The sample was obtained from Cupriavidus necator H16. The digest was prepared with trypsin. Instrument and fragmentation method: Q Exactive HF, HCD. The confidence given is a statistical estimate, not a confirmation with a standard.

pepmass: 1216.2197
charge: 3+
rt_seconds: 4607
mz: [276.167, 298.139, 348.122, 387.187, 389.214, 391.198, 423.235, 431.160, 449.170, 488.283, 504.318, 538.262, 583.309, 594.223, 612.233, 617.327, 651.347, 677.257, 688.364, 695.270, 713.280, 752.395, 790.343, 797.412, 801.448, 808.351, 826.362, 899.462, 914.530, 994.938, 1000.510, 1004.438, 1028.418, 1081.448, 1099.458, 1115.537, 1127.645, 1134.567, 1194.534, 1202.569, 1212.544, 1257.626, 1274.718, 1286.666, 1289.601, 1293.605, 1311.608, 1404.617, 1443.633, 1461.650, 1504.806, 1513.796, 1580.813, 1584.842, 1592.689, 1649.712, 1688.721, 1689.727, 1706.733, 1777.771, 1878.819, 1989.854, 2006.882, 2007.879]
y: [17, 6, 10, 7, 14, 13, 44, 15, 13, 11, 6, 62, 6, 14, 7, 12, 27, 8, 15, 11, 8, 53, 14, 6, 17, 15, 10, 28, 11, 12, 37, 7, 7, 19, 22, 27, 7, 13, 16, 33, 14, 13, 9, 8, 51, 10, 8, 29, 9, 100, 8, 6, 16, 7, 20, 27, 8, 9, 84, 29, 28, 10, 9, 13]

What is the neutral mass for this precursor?
Take the m/z, subtract 1.00728, multiply what remains by 3, and you get 3645.637 Da.

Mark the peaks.
276.167 y2, 348.122 b3, 387.187 internal-LSDA, 423.235 y3, 431.160 b4-18, 449.170 b4, 538.262 y4, 594.223 b5-18, 612.233 b5, 651.347 y5, 695.270 b6-18, 713.280 b6, 752.395 y6, 808.351 b7-18, 826.362 b7, 899.462 y7, 994.938 y19-18^2, 1000.510 y8, 1028.418 b9, 1081.448 b10-18, 1099.458 b10, 1115.537 y9, 1194.534 b11-18, 1202.569 y10, 1212.544 b11, 1289.601 y11, 1293.605 b12-18, 1311.608 b12, 1404.617 y12, 1443.633 y13-18, 1461.650 y13, 1592.689 y14, 1649.712 y15, 1688.721 y16-18, 1689.727 y16-18 iso1, 1706.733 y16, 1777.771 y17, 1878.819 y18, 1989.854 y19-17, 2006.882 y19, 2007.879 y19 iso1

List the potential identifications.
* SEMTYTLSDAIVESIQTAGGMGDSSDTFTLDFTR, probability 99%

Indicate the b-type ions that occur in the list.
b3, b4, b5, b6, b7, b9, b10, b11 and b12.